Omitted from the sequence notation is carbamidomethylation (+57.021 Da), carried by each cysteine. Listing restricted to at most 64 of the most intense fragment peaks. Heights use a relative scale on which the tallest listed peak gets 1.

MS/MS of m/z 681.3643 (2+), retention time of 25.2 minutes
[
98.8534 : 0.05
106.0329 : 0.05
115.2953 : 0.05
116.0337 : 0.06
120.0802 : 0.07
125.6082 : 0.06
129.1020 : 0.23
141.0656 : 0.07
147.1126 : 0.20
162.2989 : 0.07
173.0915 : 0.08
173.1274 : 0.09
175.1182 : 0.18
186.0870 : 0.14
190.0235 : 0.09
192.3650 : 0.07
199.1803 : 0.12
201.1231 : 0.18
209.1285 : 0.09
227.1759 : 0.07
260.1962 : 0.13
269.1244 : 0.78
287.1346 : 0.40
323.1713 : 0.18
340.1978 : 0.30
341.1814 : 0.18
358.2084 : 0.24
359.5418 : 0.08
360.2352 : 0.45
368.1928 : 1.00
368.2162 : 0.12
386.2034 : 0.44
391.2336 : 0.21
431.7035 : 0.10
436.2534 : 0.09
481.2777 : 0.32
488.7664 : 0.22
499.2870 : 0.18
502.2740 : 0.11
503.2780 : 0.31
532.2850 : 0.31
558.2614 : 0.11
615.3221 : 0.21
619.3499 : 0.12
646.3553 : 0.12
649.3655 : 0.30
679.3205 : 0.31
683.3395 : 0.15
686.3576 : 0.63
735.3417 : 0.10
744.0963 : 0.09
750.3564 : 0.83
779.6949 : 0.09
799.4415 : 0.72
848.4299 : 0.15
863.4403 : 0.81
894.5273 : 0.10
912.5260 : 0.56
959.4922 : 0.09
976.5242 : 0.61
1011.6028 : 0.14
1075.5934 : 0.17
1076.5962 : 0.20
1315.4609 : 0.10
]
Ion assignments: y1 at 147.1126 | y3 at 360.2352 | y5 at 532.2850 | y6 at 679.3205 | y7 at 750.3564 | y8 at 863.4403 | y9 at 976.5242 | y9^2 at 488.7664 | y10 at 1075.5934 | b3 at 186.0870 | b4 at 287.1346 | b5 at 386.2034 | b6 at 499.2870 | y1-H2O at 129.1020 | y6-CH4SO at 615.3221 | y7-CH4SO at 686.3576 | y8-CH4SO at 799.4415 | y9-CH4SO at 912.5260 | y9-NH3 at 959.4922 | b4-H2O at 269.1244 | b5-H2O at 368.1928 | b6-H2O at 481.2777 | a5 at 358.2084 | precursor-CH4SO^2 at 649.3655 | int(AT) at 173.0915 | int(TV-CO) at 173.1274 | int(IL-CO) at 199.1803 | int(TV) at 201.1231 | int(IL) at 227.1759 | y10 iso1 at 1076.5962
Call: GGATVILAM[Oxidation]GDGRK 99%
PTMs: oxidation on M9
Theoretical neutral mass: 1360.7133 Da
Precursor error: +0.6 ppm
Observed mass: 1360.714 Da

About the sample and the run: The sample material stems from Prevotella intermedia ATCC 25611 = DSM 20706. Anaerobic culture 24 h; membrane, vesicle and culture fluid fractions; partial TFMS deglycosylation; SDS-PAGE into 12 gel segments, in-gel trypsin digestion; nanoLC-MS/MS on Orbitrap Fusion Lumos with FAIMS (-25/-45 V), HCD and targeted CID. The sample: strain: ATCC 25611; medium: brain-heart infusion and tryptic soy broth with hemin, vitamin K and cysteine; time: 24 h growth. Digestion enzyme: trypsin. Note that the instrument was Orbitrap Fusion Lumos.